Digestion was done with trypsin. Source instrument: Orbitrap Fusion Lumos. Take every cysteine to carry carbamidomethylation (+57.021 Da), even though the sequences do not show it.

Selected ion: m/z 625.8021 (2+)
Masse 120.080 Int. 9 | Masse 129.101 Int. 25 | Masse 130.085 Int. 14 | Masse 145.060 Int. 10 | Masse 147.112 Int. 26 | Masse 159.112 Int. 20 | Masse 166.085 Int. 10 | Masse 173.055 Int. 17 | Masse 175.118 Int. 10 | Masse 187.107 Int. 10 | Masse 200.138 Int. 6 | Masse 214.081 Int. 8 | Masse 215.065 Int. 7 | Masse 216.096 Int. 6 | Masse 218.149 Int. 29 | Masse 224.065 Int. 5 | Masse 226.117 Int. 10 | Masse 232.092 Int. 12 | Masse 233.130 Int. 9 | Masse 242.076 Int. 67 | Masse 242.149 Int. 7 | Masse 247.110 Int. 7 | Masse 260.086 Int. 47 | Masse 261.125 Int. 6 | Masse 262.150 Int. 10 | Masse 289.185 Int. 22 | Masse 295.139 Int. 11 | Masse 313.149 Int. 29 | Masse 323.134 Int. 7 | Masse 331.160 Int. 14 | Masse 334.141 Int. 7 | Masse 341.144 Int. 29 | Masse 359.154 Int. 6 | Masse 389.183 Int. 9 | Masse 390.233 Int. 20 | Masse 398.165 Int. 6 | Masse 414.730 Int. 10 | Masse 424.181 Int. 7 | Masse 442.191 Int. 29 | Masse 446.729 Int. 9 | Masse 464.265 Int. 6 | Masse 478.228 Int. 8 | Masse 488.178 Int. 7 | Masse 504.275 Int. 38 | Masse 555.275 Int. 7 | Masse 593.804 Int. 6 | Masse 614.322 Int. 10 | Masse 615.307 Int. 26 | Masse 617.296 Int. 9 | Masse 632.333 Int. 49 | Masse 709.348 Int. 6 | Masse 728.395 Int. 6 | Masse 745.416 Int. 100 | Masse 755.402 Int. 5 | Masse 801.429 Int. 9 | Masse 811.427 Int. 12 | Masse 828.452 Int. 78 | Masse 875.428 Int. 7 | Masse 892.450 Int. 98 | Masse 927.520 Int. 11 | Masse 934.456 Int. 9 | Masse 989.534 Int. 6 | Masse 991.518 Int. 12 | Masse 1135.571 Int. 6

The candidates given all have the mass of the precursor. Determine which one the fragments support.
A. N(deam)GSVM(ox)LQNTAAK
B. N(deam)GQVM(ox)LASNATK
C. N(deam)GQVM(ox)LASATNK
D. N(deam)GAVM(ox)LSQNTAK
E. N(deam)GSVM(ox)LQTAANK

Answer: A (N(deam)GSVM(ox)LQNTAAK). Number of matched b and y ions: 14 for A, 3 for B, 3 for C, 4 for D and 11 for E.

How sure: near certain
Assignments:
129.101	y1-H2O+
130.085	y1-NH3+
145.060	a2+
147.112	y1+
159.112	internal SV-CO
173.055	b2+
187.107	internal SV
200.138	y2-H2O+
216.096	internal NT
218.149	y2+
232.092	a3+
233.130	internal M(ox)L-CO
242.076	b3-H2O+
242.149	internal LQ
247.110	internal VM(ox)
260.086	b3+
261.125	internal M(ox)L
289.185	y3+
331.160	a4+
334.141	internal SVM(ox)
341.144	b4-H2O+
359.154	b4+
389.183	internal M(ox)LQ
390.233	y4+
414.730	y8-CH4SO++
442.191	b5-CH4SO+
446.729	y8++
488.178	b5-H2O+
504.275	y5+
555.275	b6-CH4SO+
593.804	p-CH4SO++
614.322	y6-H2O+
615.307	y6-NH3+
632.333	y6+
728.395	y7-NH3+
745.416	y7+
828.452	y8-CH4SO+
875.428	y8-NH3+
892.450	y8+
927.520	y9-CH4SO+
991.518	y9+
1135.571	y11+